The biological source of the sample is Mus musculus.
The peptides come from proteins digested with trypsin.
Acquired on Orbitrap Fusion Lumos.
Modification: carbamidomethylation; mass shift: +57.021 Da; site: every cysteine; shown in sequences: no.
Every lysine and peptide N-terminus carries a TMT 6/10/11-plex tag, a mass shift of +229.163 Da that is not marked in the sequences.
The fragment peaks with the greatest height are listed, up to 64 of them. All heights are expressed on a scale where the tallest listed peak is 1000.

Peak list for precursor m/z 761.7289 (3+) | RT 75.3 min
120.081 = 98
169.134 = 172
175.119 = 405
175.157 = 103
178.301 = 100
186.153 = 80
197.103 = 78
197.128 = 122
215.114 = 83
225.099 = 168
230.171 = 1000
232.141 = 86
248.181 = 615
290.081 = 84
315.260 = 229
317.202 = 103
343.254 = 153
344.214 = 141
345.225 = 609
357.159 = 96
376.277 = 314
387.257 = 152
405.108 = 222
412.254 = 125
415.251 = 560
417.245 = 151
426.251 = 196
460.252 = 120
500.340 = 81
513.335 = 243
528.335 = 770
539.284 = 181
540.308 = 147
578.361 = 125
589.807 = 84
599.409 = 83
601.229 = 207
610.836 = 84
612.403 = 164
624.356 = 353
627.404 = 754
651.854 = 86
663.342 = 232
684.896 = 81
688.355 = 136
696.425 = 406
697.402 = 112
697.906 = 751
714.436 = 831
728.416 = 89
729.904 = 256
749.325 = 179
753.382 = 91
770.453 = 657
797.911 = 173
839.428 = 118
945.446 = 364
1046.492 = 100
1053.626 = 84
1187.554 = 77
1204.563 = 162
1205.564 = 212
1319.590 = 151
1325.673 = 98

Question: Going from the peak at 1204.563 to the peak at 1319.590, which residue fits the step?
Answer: Measured gap 115.027 versus residue mass 115.027: a match to aspartate (D).

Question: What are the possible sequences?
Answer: NALVSHLDGTTPVCEDIGR
Confidence: 99%

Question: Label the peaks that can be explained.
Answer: intact tag at 230.17 | b5 at 714.44 | b3 at 528.34 | b4 at 627.40 | y3 at 345.23 | b2 at 415.25 | b5-H2O at 696.43 | y1 at 175.12 | y8 at 945.45 | internal-CED at 405.11 | y11 iso1 at 1205.56 | internal-PVCED at 601.23 | b6++ at 426.25 | y6 at 749.33 | internal-PV-CO at 169.13 | internal-SH at 225.10 | y11 at 1204.56 | a2 at 387.26 | y12 at 1319.59 | b6-H2O++ at 417.25 | b8++ at 540.31 | b1 at 344.21 | internal-PV at 197.13 | y4 at 460.25 | b14-NH3++ at 839.43 | y9 at 1046.49 | internal-PVC at 357.16 | y2 at 232.14 | internal-CE at 290.08 | y2-NH3 at 215.11 | a4 at 599.41 | a3 at 500.34 | internal-SH-CO at 197.10

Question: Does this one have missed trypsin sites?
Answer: None.

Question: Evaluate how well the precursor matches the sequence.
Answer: The error is +5.3 ppm, given a calculated m/z of 761.7249.

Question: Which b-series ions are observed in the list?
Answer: b1, b2, b3, b4, b5, b6 and b8.